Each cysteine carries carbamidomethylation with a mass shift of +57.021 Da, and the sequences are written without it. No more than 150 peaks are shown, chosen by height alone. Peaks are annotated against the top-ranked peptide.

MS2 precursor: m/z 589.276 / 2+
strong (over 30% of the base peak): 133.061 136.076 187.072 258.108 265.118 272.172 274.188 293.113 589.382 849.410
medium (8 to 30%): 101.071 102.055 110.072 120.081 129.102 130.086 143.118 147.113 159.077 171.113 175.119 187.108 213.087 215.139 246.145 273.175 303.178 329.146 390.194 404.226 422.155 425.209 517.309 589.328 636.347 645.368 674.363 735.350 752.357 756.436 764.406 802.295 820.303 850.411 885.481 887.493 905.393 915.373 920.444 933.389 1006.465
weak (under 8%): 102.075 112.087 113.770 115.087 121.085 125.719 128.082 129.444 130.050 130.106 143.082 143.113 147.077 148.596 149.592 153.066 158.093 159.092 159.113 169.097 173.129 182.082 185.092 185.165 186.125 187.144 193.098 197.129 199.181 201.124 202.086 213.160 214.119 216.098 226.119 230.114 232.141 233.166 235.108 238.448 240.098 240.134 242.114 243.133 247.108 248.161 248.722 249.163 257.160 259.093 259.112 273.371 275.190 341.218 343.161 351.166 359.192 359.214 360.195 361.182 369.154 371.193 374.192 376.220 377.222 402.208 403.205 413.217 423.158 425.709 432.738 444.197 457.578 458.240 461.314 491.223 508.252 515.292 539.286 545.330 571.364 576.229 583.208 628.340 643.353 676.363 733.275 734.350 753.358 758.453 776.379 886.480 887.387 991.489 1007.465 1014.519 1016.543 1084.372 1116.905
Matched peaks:
175.119: y1 +R
274.188: y2 +V
752.357: y6
849.410: y7 +P
425.209: y7 2+
920.444: y8 +A
991.489: y9 +A
187.072: b2 +DA
258.108: b3 +A
329.146: b4 +A
158.093: y1-NH3
257.160: y2-NH3
734.350: y6-H2O
240.098: b3-H2O
159.077: a2
230.114: a3
214.119: int AAA
240.134: int AAP
576.229: int PSFED
102.055: imm. E
112.087: imm. R-NH3
120.081: imm. F
121.085: imm. F 13C
259.112: b3 13C
275.190: y2 13C
425.709: y7 2+ 13C
753.358: y6 13C
850.411: y7 13C
Possible sequences:
1. DAAAPSFEDVR (99%)
Elemental formula: C50H76N14O19
Theoretical neutral mass: 1176.5411 Da
Source protein: dTDP-4-dehydrorhamnose 3,5-epimerase (rmlC, P9WH11)
Taxon: Mycobacterium tuberculosis
Residues the ladder does not order: D1-A2, S6-D9

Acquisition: Species listed for the study: Homo sapiens and Mycobacterium tuberculosis H37Rv. Experimental condition: material: exhaled breath condensate; extract: total protein, trypsin digest. The enzyme used for digestion was trypsin. Tandem mass spectra were obtained on Q Exactive HF-X.